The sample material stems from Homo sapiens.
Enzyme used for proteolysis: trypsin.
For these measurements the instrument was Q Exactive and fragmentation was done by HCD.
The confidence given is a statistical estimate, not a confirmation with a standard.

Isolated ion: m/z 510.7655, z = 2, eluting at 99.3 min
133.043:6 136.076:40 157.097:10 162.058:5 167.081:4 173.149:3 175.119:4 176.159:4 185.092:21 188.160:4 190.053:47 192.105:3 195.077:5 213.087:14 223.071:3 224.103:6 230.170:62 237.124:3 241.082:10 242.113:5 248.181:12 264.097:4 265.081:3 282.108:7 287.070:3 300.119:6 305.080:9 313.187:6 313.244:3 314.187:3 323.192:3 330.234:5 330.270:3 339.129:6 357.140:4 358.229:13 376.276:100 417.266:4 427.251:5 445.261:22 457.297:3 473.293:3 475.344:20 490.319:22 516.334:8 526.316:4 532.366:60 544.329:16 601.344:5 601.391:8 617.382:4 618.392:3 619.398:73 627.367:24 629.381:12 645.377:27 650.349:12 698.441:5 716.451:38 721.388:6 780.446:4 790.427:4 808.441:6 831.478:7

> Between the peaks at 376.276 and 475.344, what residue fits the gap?
Here the gap is 99.068, a match for valine (V) with its residue mass of 99.068.

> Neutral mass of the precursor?
1019.516 Da, calculated as (m/z − 1.00728) × 2.

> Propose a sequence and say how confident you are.
(ac)-M(ox)DPSGVK(tmt)
Probability correct: 99%

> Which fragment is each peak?
GV internal (157.097); a1 (162.058); PS-H2O internal (167.081); PS internal (185.092); b1 (190.053); DP internal (213.087); PSG-H2O internal (224.103); whole tag (230.170); b2-CH4SO (241.082); PSG internal (242.113); DPS-H2O internal (282.108); b2-H2O (287.070); DPS internal (300.119); b2 (305.080); DPSG internal (357.140); y1 (376.276); y2 (475.344); y3 (532.366); y4-H2O (601.391); y4 (619.398); y5-H2O (698.441); y5 (716.451); y6 (831.478)
Probable co-eluting peptide: (tmt)-QSVTYAC(cam)NK(tmt), 3+, precursor 510.28. Ions: b2 (445.261); y2 (490.319); b3 (544.329); b4 (645.377); y3 (650.349); y4 (721.388); b5 (808.441)